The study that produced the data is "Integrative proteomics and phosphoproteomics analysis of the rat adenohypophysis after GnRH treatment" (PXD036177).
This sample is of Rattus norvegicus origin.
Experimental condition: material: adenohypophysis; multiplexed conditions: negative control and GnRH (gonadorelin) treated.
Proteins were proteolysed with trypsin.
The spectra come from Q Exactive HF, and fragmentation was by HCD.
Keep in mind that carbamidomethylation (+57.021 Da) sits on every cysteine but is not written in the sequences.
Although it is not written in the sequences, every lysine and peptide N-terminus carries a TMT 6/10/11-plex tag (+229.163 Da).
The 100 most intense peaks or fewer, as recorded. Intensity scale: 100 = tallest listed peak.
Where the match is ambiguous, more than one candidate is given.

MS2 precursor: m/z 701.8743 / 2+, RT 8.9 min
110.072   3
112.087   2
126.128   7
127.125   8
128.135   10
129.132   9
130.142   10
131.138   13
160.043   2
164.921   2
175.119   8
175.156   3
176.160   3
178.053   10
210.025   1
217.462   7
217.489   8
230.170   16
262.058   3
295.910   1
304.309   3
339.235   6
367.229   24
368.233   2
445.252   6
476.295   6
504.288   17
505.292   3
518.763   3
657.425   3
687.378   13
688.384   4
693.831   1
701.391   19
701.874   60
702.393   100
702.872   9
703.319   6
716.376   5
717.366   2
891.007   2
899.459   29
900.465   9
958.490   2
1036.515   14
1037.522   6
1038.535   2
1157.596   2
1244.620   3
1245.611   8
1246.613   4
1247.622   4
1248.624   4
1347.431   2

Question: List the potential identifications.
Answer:
1. HHPDLEAQAR (confident)

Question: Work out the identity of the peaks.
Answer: 110.072 = imm. H; 112.087 = imm. R-NH3; 126.128 = reporter ion; 127.125 = reporter ion; 128.135 = reporter ion; 129.132 = reporter ion; 130.142 = reporter ion; 131.138 = reporter ion; 175.119 = y1; 230.170 = whole tag; 339.235 = a1; 367.229 = b1; 368.233 = b1 isotope; 445.252 = y4; 476.295 = a2; 504.288 = b2; 505.292 = b2 isotope; 518.763 = y9^2; 687.378 = y6; 688.384 = y6 isotope; 701.874 = prec^2; 716.376 = b4; 899.459 = y8; 900.465 = y8 isotope; 958.490 = b6; 1036.515 = y9; 1037.522 = y9 isotope; 1157.596 = b8

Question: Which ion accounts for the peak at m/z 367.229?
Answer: The peak at m/z 367.229 belongs to b1, i.e. the first residue (H), charge 1+.

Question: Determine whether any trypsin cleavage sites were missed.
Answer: Zero missed sites.

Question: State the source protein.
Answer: Neurosecretory protein VGF (Vgf, P20156), residues 577 to 586.